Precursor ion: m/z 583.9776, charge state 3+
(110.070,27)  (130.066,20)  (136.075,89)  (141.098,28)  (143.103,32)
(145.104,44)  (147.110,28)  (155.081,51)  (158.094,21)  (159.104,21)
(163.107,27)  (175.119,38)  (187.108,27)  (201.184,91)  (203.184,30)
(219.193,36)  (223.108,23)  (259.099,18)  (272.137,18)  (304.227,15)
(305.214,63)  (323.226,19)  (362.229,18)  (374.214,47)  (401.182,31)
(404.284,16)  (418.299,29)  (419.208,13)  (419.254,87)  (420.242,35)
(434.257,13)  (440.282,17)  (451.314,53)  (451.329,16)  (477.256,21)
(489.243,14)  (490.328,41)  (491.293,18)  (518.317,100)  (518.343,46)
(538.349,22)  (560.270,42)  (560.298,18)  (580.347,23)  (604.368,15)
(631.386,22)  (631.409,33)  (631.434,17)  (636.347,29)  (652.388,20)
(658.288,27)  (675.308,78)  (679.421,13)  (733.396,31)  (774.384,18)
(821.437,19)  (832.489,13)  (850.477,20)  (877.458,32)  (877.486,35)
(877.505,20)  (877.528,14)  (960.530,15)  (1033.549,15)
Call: [+304.2054]-GGVIMDVVN[+0.9840]ADQAR
Certainty: very strong
Precursor error: +4.3 ppm
Bond coverage: 11 of 13
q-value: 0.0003
Order taken from the database: M5-D6, Q12-A13
Identified fragments: 175.119 is y1, 374.214 is y3, 489.243 is y4, 560.270 is y5, 675.308 is y6, 774.384 is y7, 362.229 is b1, 419.254 is b2, 518.317 is b3, 631.409 is b4, 877.486 is b6, 158.094 is y1-NH3, 658.288 is y6-NH3, 490.328 is a3, 305.214 is whole tag

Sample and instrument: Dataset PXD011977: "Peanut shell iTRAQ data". Material from Arachis hypogaea was analysed. Conditions of this sample: run type: fraction series; material: shell; extract: high-pH reversed-phase peptide fraction; itraq channels: mixed treatment conditions. Proteolytic enzyme: trypsin. MS instrument: TripleTOF 5600.